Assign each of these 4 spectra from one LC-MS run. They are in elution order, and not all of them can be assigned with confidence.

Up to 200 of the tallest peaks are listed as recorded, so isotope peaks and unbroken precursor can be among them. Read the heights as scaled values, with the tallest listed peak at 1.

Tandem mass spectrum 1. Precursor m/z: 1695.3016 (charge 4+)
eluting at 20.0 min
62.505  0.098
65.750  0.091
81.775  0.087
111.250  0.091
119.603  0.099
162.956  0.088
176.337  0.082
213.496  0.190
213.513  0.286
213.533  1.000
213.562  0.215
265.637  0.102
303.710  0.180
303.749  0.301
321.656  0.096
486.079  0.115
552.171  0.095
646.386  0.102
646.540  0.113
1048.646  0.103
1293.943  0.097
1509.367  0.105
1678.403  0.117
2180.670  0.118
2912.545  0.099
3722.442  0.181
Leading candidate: not identified

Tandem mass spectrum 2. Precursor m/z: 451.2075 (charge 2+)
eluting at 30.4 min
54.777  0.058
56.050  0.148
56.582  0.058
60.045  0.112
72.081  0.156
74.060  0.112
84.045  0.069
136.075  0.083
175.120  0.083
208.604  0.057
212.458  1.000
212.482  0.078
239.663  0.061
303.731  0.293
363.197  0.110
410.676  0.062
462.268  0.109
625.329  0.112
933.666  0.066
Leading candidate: M(ox)EYVSTR, 90%
Calculated mass: 900.4011 Da
Precursor mass error: -0.7 ppm
Peak annotations:
72.081: imm V
625.329: y5
74.060: imm T
60.045: imm S
363.197: y3
462.268: y4
175.120: y1
136.075: imm Y
84.045: imm E-H2O

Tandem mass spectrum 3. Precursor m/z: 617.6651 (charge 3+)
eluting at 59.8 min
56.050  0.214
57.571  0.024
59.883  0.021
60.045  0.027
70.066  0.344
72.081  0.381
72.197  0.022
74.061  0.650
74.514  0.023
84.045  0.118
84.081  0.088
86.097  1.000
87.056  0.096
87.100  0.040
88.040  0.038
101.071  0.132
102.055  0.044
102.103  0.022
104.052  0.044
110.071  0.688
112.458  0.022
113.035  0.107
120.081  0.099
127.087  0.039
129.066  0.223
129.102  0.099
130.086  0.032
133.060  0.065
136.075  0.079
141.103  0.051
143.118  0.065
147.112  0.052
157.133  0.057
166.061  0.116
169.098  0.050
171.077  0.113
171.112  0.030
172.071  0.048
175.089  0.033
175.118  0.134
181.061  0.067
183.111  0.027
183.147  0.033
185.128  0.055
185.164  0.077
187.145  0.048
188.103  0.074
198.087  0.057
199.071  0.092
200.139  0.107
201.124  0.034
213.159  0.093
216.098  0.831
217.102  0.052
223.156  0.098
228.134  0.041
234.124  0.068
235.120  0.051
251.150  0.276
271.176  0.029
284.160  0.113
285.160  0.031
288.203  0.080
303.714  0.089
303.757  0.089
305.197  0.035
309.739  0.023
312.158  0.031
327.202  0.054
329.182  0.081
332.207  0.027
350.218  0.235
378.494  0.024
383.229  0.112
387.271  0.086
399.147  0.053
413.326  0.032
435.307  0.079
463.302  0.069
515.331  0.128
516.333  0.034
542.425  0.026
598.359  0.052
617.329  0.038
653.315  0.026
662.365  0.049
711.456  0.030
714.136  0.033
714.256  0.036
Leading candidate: TNIVLHPADDLM(ox)QVLR, 90%
Calculated mass: 1849.9720 Da
Precursor mass error: +0.8 ppm
Protein match: Sugar specific permease (FTRO_0013520, A0A3F3GXD2)
Peak annotations:
86.097: imm L/I
216.098: b2
110.071: imm H
74.061: a1
72.081: imm V
70.066: imm P
251.150: LH internal
350.218: VLH internal
175.118: y1
101.071: imm Q
515.331: y4
84.045: imm Q-NH3
200.139: NI-CO internal
223.156: LH-CO internal
87.056: imm N
213.159: IV internal
199.071: b2-NH3
387.271: y3
329.182: b3
288.203: y2
185.164: IV-CO internal
188.103: a2
463.302: IVLH internal
198.087: b2-H2O
327.202: NIV internal
217.102: b2 iso1
235.120: HP internal
141.103: PA-CO internal
169.098: PA internal
662.365: y5
104.052: imm M
228.134: NI internal
87.100: imm L/I iso1
88.040: imm D
516.333: y4 iso1
312.158: b3-NH3
271.176: y2-NH3

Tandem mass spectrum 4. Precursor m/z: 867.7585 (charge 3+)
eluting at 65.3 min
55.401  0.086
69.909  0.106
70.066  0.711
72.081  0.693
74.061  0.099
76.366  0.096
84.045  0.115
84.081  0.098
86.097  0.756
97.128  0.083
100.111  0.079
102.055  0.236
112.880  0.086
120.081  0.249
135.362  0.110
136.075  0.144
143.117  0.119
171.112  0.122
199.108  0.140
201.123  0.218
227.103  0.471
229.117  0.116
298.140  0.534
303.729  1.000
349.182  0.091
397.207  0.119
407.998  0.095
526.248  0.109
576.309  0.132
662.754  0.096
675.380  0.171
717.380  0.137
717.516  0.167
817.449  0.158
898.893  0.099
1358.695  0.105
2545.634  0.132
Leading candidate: FENFHQVDIEPEAVEAAVNLSSR, 60%
Peak annotations:
86.097: imm L/I
70.066: imm P
72.081: imm V
298.140: PEA internal
120.081: imm F
102.055: imm E
675.380: y6
817.449: y8
576.309: y5
397.207: PEAV internal
84.045: imm E-H2O
526.248: PEAVE internal
349.182: y3

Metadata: Material from Fructobacillus tropaeoli was analysed. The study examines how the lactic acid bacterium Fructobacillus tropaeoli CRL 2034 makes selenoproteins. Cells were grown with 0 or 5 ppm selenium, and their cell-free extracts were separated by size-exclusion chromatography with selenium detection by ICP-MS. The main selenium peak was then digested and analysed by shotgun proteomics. Sample details: strain: CRL 2034; material: cell-free extract; medium: MRSf; time: 24 h growth; extract: size-exclusion chromatography selenium peak fraction, trypsin digest. Protease for the digest: trypsin. Spectra were acquired by HCD fragmentation; the instrument was Q Exactive HF.